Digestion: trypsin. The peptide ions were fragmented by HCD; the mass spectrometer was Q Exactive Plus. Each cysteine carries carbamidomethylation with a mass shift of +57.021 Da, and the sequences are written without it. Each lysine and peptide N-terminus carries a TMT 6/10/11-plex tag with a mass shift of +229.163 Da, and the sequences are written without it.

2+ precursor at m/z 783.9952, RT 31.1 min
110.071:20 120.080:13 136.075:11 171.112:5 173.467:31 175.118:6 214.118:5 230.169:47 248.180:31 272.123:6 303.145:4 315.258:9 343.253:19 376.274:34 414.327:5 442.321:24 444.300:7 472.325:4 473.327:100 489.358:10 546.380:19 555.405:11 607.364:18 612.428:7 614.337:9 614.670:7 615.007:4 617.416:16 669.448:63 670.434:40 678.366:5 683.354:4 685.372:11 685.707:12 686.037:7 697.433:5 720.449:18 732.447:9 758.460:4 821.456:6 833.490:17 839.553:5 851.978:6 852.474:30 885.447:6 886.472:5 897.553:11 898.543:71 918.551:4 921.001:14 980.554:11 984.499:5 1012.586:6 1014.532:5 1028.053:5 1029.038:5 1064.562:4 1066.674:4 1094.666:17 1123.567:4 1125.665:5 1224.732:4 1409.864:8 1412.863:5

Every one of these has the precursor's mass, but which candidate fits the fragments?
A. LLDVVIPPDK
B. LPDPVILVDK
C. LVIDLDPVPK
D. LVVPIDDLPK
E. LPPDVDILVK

LVIDLDPVPK, candidate C. The counts of b and y ions that match are 5 for A, 3 for B, 13 for C, 7 for D and 3 for E.

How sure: 99%
Interpreted peaks: y1 at 376.27, y2 at 473.33, y4 at 669.45, y6 at 897.55, y7 at 1012.59, y8 at 1125.67, y9 at 1224.73, b1 at 343.25, b2 at 442.32, b3 at 555.41, b4 at 670.43, b6 at 898.54, b8 at 1094.67, a1 at 315.26, a2 at 414.33, cleaved tag at 230.17